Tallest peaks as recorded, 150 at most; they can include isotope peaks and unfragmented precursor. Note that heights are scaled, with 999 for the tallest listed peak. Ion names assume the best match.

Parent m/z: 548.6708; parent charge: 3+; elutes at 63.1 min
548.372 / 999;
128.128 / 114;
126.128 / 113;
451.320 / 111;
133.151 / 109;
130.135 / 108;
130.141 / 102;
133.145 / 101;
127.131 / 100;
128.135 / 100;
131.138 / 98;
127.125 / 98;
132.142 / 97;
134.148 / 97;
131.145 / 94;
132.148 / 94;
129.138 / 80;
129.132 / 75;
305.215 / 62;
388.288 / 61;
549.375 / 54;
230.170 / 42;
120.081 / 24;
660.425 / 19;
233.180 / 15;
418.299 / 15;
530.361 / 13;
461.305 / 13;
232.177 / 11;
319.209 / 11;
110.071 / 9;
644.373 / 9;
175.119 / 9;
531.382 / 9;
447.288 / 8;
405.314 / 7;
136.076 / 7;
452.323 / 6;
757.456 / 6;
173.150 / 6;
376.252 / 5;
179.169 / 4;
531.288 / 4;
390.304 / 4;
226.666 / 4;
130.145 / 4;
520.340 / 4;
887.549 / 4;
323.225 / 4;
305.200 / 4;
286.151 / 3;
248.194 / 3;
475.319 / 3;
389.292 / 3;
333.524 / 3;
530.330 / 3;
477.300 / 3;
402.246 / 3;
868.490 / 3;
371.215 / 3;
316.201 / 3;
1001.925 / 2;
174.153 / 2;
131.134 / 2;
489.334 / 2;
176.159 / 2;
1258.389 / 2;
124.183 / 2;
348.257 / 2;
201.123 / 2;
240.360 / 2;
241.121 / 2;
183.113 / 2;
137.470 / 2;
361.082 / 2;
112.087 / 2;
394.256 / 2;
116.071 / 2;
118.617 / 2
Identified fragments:
* 175.12 = y1 +R
* 402.25 = y3 +VQ
* 531.29 = y4 +E
* 644.37 = y5 +L
* 757.46 = y6 +I
* 418.30 = b1 +(+304.21)-L
* 531.38 = b2 +L
* 660.43 = b3 +E
* 887.55 = b5 +VQ
* 286.15 = y2-NH3
* 868.49 = y7-NH3
* 390.30 = a1
* 112.09 = imm(R-NH3)
* 305.22 = whole tag
* 126.13 = reporter ion
* 127.13 = reporter ion
* 127.13 = reporter ion
* 128.13 = reporter ion
* 128.14 = reporter ion
* 129.13 = reporter ion
* 129.14 = reporter ion
* 130.14 = reporter ion
* 130.14 = reporter ion
* 130.15 = reporter ion
* 131.13 = reporter ion
* 131.14 = reporter ion
* 131.15 = reporter ion
* 132.14 = reporter ion
* 132.15 = reporter ion
* 133.15 = reporter ion
* 133.15 = reporter ion
* 134.15 = reporter ion
Match: (+304.21)-LLEVQILEVQR
Chance of being right: 99%
Elemental formula: C68[13C]7H131N17[15N]2O21
Share of listed intensity explained: 54%
Bond coverage: 8 of 10
From protein: GRIP and coiled-coil domain-containing protein 2 (GCC2, Q8IWJ2)
Protein positions: 1084-1094
Species: Homo sapiens
Order not shown by the fragments: V4-Q5, V9-Q10

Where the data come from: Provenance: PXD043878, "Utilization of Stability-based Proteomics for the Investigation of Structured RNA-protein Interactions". The biological source of the sample is Homo sapiens. Sample details: strain: LNCaP; material: nuclear lysate. Digestion: trypsin. MS instrument: Orbitrap Exploris 480 | fragmentation: HCD.